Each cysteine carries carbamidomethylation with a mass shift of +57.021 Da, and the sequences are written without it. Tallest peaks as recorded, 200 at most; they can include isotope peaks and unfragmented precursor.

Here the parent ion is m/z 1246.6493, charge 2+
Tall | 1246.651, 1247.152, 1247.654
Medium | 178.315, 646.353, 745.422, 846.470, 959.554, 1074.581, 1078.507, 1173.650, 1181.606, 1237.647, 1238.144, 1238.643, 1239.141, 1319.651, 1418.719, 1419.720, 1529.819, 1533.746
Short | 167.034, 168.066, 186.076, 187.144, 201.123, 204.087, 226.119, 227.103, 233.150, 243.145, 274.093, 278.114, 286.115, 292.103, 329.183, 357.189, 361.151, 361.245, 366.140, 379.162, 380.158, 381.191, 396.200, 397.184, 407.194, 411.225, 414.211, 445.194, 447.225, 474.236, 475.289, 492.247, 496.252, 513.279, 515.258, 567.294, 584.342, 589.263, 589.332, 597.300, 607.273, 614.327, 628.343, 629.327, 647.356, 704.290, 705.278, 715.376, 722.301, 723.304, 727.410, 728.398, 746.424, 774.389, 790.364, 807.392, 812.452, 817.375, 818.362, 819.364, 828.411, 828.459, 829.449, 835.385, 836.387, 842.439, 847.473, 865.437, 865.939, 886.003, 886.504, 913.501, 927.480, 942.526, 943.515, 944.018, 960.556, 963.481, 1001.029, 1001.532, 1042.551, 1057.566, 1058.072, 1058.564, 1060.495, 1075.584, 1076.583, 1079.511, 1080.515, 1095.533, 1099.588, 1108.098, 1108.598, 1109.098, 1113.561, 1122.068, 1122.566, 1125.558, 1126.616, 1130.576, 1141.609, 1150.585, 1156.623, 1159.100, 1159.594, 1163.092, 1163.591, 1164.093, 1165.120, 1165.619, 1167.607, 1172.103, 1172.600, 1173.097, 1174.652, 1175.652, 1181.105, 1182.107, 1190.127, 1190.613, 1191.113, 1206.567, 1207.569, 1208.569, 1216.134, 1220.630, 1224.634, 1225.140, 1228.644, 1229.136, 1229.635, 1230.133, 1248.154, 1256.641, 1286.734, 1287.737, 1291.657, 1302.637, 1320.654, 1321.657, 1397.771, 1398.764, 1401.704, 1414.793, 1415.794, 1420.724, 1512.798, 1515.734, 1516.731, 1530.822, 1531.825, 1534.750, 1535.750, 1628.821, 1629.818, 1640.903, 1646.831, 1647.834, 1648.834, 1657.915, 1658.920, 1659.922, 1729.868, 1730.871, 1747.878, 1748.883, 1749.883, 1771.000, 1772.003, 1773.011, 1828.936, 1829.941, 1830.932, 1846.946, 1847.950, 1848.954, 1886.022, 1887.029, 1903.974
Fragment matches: y2 +TL 233.150, y3 +K 361.245, y4 +N 475.289, y5 +N 589.332, y6 +G 646.353, y7 +V 745.422, y8 +T 846.470, y9 +L 959.554, y10 +D 1074.581, y11 +V 1173.650, y12 +I 1286.734, y13 +Q 1414.793, y14 +D 1529.819, y15 +K 1657.915, y16 +L 1771.000, y16^2+ 886.003, y17 +D 1886.022, y17^2+ 943.515, y18^2+ +D 1001.029, y19^2+ +I 1057.566, y20^2+ +T 1108.098, y21^2+ +N 1165.120, b2 +YN 278.114, b3 +T 379.162, b4 +I 492.247, b5 +D 607.273, b6 +D 722.301, b7 +L 835.385, b8 +K 963.481, b9 +D 1078.507, b10 +Q 1206.567, b11 +I 1319.651, b12 +V 1418.719, b13 +D 1533.746, b14 +L 1646.831, b15 +T 1747.878, b16 +V 1846.946, b17 +G 1903.974, b20^2+ +NNK 1130.576, b21^2+ +T 1181.105, y6-H2O 628.343, y6-NH3 629.327, y7-H2O 727.410, y7-NH3 728.398, y8-H2O 828.459, y9-NH3 942.526, y11-NH3 1156.623, y13-NH3 1397.771, y14-NH3 1512.798, y15-NH3 1640.903, y20-NH3^2+ 1099.588, b3-H2O 361.151, b4-H2O 474.236, b5-H2O 589.263, b6-H2O 704.290, b6-NH3 705.278, b7-H2O 817.375, b7-NH3 818.362, b9-H2O 1060.495, b12-NH3 1401.704, b13-H2O 1515.734, b14-H2O 1628.821, b14-NH3 1629.818, b15-H2O 1729.868, b15-H2O^2+ 865.437, b16-H2O 1828.936, b20-NH3^2+ 1122.068, b21-H2O^2+ 1172.103, b21-NH3^2+ 1172.600, a7 807.392, a11 1291.657, precursor-H2O^2+ 1237.647, precursor-NH3^2+ 1238.144, precursor^2+ 1246.651, int. TV 201.123, int. NK 243.145, int. GNN 286.115, int. NTI 329.183, int. NNK 357.189, int. GNNK 414.211, int. TIDD 445.194, y6 isotope 647.356, b6 isotope 723.304, y7 isotope 746.424, b7-NH3 isotope 819.364, b7 isotope 836.387, y8 isotope 847.473, b15-H2O^2+ isotope 865.939, y16^2+ isotope 886.504, y17^2+ isotope 944.018, y9 isotope 960.556, y18^2+ isotope 1001.532, y19^2+ isotope 1058.072, y19^2+ 2nd isotope 1058.564, y10 isotope 1075.584, y10 2nd isotope 1076.583, b9 isotope 1079.511, b9 2nd isotope 1080.515, y20^2+ isotope 1108.598, y20^2+ 2nd isotope 1109.098, b20-NH3^2+ isotope 1122.566, y21^2+ isotope 1165.619, b21-NH3^2+ isotope 1173.097, y11 isotope 1174.652, y11 2nd isotope 1175.652, b21^2+ isotope 1181.606, b21^2+ 2nd isotope 1182.107, b10 isotope 1207.569, b10 2nd isotope 1208.569, precursor-NH3^2+ isotope 1238.643, precursor-NH3^2+ 2nd isotope 1239.141, precursor^2+ isotope 1247.152, precursor^2+ 2nd isotope 1247.654, precursor^2+ 3rd isotope 1248.154, y12 isotope 1287.737, b11 isotope 1320.654, b11 2nd isotope 1321.657, y13-NH3 isotope 1398.764, y13 isotope 1415.794, b12 isotope 1419.720, b12 2nd isotope 1420.724, b13-H2O isotope 1516.731, y14 isotope 1530.822, y14 2nd isotope 1531.825, b13 isotope 1534.750, b13 2nd isotope 1535.750, b14 isotope 1647.834, b14 2nd isotope 1648.834, y15 isotope 1658.920, y15 2nd isotope 1659.922, b15-H2O isotope 1730.871, b15 isotope 1748.883, b15 2nd isotope 1749.883, y16 isotope 1772.003, y16 2nd isotope 1773.011, b16-H2O isotope 1829.941, b16-H2O 2nd isotope 1830.932, b16 isotope 1847.950, b16 2nd isotope 1848.954, y17 isotope 1887.029
Peptide call: YNTIDDLKDQIVDLTVGNNKTL
Conf.: 0.99
Precursor mass error: +1.4 ppm; Intensity explained: 89%; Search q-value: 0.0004; Organism: Homo sapiens; Measured neutral mass: 2491.284 Da; Order taken from the database: none

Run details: The sample material stems from Homo sapiens. The sample: method: Orbitrap Fusion Lumos, chymotrypsin digest, EThcD. Protein digestion was performed with chymotrypsin. Method used for fragmentation: HCD.